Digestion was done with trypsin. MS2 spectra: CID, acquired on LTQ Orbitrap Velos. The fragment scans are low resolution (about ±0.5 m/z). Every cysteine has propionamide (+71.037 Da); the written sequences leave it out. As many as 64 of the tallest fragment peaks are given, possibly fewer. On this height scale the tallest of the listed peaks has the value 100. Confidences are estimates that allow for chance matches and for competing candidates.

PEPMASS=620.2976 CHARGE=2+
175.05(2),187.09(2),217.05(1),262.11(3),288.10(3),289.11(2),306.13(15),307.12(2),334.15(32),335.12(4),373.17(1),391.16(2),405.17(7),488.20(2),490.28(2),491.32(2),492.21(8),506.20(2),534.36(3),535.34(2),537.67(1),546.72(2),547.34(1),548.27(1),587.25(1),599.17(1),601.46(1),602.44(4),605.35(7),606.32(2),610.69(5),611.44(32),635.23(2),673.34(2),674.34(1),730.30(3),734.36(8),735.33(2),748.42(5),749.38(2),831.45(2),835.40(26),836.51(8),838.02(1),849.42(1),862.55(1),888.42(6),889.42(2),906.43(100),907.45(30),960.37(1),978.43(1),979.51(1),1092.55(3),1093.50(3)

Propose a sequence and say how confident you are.
FWATELTEDK
Estimated confidence: near certain

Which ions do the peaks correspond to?
262.11: y2 +DK | 391.16: y3 +E | 492.21: y4 +T | 605.35: y5 +L | 734.36: y6 +E | 835.40: y7 +T | 906.43: y8 +A | 1092.55: y9 +W | 546.72: y9++ | 334.15: b2 +FW | 405.17: b3 +A | 506.20: b4 +T | 635.23: b5 +E | 748.42: b6 +L | 849.42: b7 +T | 978.43: b8 +E | 1093.50: b9 +D | 888.42: y8-H2O | 488.20: b4-H2O | 730.30: b6-H2O | 306.13: a2 | 611.44: parent-H2O++ | 606.32: y5 13C | 735.33: y6 13C | 749.38: b6 13C | 836.51: y7 13C | 907.45: y8 13C | 979.51: b8 13C

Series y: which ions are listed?
y2, y3, y4, y5, y6, y7, y8 and y9.